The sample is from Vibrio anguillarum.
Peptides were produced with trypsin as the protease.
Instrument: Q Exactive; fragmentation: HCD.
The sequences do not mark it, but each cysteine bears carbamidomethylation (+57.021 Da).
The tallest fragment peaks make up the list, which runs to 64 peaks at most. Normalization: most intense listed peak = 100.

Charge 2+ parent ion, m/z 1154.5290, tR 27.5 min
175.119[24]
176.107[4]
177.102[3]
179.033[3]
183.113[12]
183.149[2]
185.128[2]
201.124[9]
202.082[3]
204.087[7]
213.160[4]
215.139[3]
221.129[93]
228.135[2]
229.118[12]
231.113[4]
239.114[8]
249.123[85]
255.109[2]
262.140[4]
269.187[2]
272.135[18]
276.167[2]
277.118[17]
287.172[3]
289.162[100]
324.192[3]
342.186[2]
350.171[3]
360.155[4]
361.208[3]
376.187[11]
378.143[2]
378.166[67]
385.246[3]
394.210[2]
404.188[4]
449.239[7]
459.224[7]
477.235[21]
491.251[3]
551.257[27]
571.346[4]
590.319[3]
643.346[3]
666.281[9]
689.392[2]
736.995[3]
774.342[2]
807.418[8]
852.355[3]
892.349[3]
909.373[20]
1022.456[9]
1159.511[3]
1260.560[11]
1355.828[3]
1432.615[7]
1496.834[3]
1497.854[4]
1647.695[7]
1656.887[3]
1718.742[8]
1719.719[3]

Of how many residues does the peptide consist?
A total of 21 residues.

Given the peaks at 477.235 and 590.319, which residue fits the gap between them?
For a gap of 113.084, the match is leucine or isoleucine (L/I), with residue mass 113.084.

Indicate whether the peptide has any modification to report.
None.

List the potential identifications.
TFEVLATNGDTHLGGEDFDNR
Probability: 0.99

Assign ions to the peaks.
y1 = 175.119; int LA = 185.128; int EV-CO = 201.124; int VL = 213.160; a2 = 221.129; int LGG = 228.135; int EV = 229.118; b2-H2O = 231.113; int TH = 239.114; b2 = 249.123; y2-NH3 = 272.135; int FE = 277.118; y2 = 289.162; a3 = 350.171; b3-H2O = 360.155; int FEV = 376.187; b3 = 378.166; int VLAT = 385.246; y3 = 404.188; a4 = 449.239; b4-H2O = 459.224; b4 = 477.235; y4 = 551.257; b5 = 590.319; b6-H2O = 643.346; y5 = 666.281; y7 = 852.355; y8-NH3 = 892.349; y8 = 909.373; y9 = 1022.456; y10 = 1159.511; y11 = 1260.560; y13 = 1432.615; y15 = 1647.695; y16 = 1718.742